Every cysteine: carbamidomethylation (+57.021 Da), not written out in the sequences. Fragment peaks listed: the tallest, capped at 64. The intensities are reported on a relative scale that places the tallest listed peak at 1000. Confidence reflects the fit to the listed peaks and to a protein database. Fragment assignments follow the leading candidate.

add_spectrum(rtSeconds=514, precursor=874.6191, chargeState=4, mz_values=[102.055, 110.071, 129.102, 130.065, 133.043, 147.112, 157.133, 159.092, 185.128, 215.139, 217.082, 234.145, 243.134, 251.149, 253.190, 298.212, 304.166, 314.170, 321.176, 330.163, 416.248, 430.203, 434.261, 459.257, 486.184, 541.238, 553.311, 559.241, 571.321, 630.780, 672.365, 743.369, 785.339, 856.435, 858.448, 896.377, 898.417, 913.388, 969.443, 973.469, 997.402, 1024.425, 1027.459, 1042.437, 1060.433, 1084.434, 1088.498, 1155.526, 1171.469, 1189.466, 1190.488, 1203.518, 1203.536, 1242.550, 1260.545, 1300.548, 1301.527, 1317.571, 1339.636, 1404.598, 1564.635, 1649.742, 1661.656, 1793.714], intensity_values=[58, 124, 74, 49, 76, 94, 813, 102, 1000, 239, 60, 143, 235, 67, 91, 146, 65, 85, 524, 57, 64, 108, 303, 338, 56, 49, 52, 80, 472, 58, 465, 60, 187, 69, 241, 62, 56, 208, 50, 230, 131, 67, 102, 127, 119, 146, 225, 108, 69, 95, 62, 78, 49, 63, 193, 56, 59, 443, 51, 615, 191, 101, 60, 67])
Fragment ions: imm(E) 102.055 | imm(H) 110.071 | y1-H2O+ 129.102 | imm(C(cam)) 133.043 | y1+ 147.112 | a2+ 157.133 | imm(W) 159.092 | b2+ 185.128 | LE-CO internal 215.139 | ES internal 217.082 | y2+ 234.145 | LE internal 243.134 | HL internal 251.149 | b3+ 298.212 | ALE internal 314.170 | y3+ 321.176 | LES internal 330.163 | y4-H2O+ 416.248 | SEGR internal 430.203 | y4+ 434.261 | y5-H2O+ 553.311 | y5+ 571.321 | y11++ 630.780 | y6+ 672.365 | y7+ 858.448 | y8+ 973.469 | y9+ 1088.498 | y10+ 1203.536 | y11-H2O+ 1242.550 | y11+ 1260.545 | y12-NH3+ 1300.548 | y12+ 1317.571 | b12+ 1339.636 | y13+ 1404.598 | y14+ 1564.635 | y15-NH3+ 1661.656 | y16+ 1793.714
Proposed sequence: IALESEGRPEEQM(+15.99)ESDNCSGGDDDWTHLSSK (confident, 99%)
Calculated mass: 3494.4474 Da
Matched intensity: 75%
Bond coverage: 18 of 30
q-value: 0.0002
Neutral mass: 3494.447 Da
Order not fixed by the main ion series: I1-A2, E4-Q12, M13-S15, D16-N17

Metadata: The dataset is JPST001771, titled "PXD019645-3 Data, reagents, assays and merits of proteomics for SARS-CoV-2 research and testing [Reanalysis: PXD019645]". Sample conditions: material: cells. Digestion protease: trypsin. Which instrument? Orbitrap Fusion Lumos.